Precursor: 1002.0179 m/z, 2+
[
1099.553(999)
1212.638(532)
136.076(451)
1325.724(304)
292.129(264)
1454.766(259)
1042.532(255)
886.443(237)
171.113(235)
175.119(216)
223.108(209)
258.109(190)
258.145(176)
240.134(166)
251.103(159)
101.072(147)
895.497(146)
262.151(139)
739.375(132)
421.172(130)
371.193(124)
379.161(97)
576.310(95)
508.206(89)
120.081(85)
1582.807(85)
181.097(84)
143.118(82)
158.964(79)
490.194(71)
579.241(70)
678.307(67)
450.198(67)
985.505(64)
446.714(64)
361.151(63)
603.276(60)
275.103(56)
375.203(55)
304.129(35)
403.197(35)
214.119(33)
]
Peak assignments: y1 +R at 175.119, y2 +S at 262.151, y5 +QSV at 576.310, y6 +Y at 739.375, y7 +F at 886.443, y8 +V at 985.505, y9 +G at 1042.532, y10 +G at 1099.553, y11 +L at 1212.638, y12 +L at 1325.724, y13 +E at 1454.766, b2 +VA at 171.113, b3 +S at 258.145, b6 +YQE at 678.307, b3-18 at 240.134, b4-18 at 403.197, a2 at 143.118, GGV internal at 214.119, SY-28 internal at 223.108, SY internal at 251.103, QE internal at 258.109, YQ internal at 292.129, SYQ-18 internal at 361.151, QEL internal at 371.193, SYQ internal at 379.161, YQE internal at 421.172, ASYQ internal at 450.198, SYQE internal at 508.206, immonium Q at 101.072, immonium F at 120.081, immonium Y at 136.076
Peptide call: VASYQELLGGVFYQSVSR
Est. probability: 0.99
Close rivals: none found
Formula: C91H139N23O28
Calculated mass: 2002.0160 Da
Intensity explained: 88%
Bond coverage: 13 of 17
Species: Equus caballus
Observed mass: 2002.021 Da

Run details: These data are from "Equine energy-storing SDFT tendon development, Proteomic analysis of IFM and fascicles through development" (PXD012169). Sample: Equus caballus. The proteins underwent trypsin digestion. Measured on Q Exactive.